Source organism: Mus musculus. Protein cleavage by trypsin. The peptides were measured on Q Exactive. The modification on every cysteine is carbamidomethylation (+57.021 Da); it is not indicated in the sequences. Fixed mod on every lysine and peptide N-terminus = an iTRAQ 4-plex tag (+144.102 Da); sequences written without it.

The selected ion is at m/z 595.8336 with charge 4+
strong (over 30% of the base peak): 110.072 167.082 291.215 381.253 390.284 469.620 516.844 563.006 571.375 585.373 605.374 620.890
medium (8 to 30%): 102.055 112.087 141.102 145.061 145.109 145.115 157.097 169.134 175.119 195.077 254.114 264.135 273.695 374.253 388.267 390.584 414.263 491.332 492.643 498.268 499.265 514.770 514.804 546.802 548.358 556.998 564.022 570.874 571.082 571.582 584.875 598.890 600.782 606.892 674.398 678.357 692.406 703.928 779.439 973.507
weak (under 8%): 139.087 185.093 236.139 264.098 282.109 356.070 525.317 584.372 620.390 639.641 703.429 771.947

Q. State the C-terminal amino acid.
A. The residue is lysine (K).

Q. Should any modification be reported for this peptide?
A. Yes (phosphorylation on S9).

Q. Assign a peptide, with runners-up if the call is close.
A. KLKTEHAPS[Phospho]PSSGGTVK (prob. 98%)

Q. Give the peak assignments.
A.
m/z 102.055: imm(E)
m/z 110.072: imm(H)
m/z 145.061: int(SG)
m/z 145.109: tag ion
m/z 157.097: int(PS-CO)
m/z 167.082: int(PS-H2O)
m/z 185.093: int(PS)
m/z 291.215: y(1)
m/z 374.253: int(KT)
m/z 390.284: y(2)
m/z 390.584: b(6)+++
m/z 414.263: b(7)+++
m/z 491.332: y(3)
m/z 516.844: b(5)++
m/z 548.358: y(4)
m/z 585.373: b(6)++
m/z 605.374: y(5)
m/z 620.890: b(7)++
m/z 674.398: y(6)-H2O
m/z 692.406: y(6)
m/z 703.928: b(9)-H3PO4++
m/z 779.439: y(7)
m/z 973.507: y(16)-H2O++

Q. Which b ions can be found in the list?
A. b5, b6 and b7.

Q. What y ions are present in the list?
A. y1, y2, y3, y4, y5, y6 and y7.

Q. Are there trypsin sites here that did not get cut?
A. The missed-cleavage count is 2, with no cut after K1 and K3.

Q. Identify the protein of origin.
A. Cyclin-dependent kinase 13 (Cdk13, Q69ZA1), residues 518 to 534.